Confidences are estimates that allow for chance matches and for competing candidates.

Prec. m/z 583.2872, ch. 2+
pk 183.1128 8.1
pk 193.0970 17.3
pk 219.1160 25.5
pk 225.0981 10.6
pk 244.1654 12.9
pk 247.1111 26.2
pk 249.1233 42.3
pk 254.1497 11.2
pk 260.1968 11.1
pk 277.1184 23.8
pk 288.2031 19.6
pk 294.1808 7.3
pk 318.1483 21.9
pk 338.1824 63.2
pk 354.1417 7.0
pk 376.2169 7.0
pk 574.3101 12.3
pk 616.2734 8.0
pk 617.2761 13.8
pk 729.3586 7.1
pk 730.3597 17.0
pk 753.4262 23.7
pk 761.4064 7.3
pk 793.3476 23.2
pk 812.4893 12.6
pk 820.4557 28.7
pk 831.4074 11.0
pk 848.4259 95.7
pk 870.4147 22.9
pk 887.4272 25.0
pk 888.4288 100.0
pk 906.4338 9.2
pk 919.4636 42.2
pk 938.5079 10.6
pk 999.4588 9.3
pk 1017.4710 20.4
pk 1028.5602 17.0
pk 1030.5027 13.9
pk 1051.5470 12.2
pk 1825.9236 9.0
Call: M[Oxidation]VAPSFNDIR - 90%
Mods: oxidation on M1 | Elemental formula: C50H80N14O16S | Precursor error: +0.1 ppm | Intensity explained: 30% | Organism: Saccharomyces cerevisiae
Annotation:
183.1128  b(2)-64
219.1160  a(2)
247.1111  b(2)
254.1497  b(3)-64
288.2031  y(2)
318.1483  b(3)
831.4074  y(7)-17
848.4259  y(7)
919.4636  y(8)

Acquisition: The sample was sourced from Saccharomyces cerevisiae. Cleavage enzyme: trypsin. Which instrument? Orbitrap Fusion Lumos. Processing: isotope clusters collapsed and converted to charge 1; other peaks left as measured.